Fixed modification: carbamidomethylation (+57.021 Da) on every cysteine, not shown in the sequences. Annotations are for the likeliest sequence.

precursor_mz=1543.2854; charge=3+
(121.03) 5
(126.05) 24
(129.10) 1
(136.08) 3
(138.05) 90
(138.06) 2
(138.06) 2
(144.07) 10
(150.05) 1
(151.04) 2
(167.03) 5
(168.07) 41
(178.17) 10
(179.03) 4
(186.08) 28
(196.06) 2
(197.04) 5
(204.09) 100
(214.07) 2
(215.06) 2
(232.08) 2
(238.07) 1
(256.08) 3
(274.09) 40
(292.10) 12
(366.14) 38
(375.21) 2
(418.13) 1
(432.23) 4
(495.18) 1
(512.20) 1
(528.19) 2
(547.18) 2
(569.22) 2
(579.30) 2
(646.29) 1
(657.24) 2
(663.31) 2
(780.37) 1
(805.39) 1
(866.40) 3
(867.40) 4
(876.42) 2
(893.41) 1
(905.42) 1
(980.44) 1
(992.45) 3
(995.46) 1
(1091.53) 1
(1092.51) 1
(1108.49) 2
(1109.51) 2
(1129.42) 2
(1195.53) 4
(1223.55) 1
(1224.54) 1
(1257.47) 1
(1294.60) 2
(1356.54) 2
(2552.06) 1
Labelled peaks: -
Proposed peptide: no reliable match

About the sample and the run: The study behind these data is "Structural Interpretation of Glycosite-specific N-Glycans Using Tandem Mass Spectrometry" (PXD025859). Sample details: organism: Mus musculus; material: brain; treatment: untreated; extract: C18 desalting, MAX then HILIC glycopeptide enrichment. Digestion enzyme: trypsin. Recorded with HCD fragmentation (instrument: Orbitrap Fusion Lumos).